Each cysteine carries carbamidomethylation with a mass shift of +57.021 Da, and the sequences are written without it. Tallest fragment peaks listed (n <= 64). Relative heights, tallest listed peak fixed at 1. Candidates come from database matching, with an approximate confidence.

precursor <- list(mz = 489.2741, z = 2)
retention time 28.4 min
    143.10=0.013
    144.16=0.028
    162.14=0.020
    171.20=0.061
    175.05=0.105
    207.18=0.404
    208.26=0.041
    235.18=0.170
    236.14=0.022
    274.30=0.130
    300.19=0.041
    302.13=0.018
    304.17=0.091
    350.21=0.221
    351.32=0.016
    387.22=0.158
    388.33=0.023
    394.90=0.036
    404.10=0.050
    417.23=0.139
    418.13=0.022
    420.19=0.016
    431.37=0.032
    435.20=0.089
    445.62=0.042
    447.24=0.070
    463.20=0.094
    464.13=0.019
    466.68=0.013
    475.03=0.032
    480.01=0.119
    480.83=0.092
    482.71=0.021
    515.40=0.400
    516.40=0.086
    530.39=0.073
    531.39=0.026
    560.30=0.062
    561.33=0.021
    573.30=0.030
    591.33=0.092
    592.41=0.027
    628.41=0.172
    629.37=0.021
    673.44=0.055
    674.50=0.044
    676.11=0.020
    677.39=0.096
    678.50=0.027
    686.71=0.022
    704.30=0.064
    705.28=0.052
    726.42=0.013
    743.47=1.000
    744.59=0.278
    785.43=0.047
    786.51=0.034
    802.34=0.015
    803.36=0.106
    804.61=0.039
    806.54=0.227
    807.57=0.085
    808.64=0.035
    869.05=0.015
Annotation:
175.05,y1 +R
274.30,y2 +V
387.22,y3 +I
515.40,y4 +Q
628.41,y5 +I
743.47,y6 +D
235.18,b2 +SF
350.21,b3 +D
463.20,b4 +I
591.33,b5 +Q
704.30,b6 +I
803.36,b7 +V
573.30,b5-H2O
785.43,b7-H2O
207.18,a2
435.20,a4
351.32,b3 13C
388.33,y3 13C
464.13,b4 13C
516.40,y4 13C
592.41,b5 13C
629.37,y5 13C
744.59,y6 13C
Proposed peptide: SFDIQIVR
Certainty: near certain, 99%
Modified residues: none; Chemical formula: C44H72N12O13; Theoretical neutral mass: 976.5342 Da; Explained intensity: 65%; Bonds covered: 6 of 7; Measured neutral mass: 976.534 Da

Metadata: Species: Eubacterium limosum. The sample: strain: ATCC 8486; material: cells; medium: defined medium with 50 mM proline betaine; treatment: growth substrate proline betaine. Digestion enzyme: trypsin. Acquired on Orbitrap Fusion. Fragment m/z values are accurate only to about 0.5.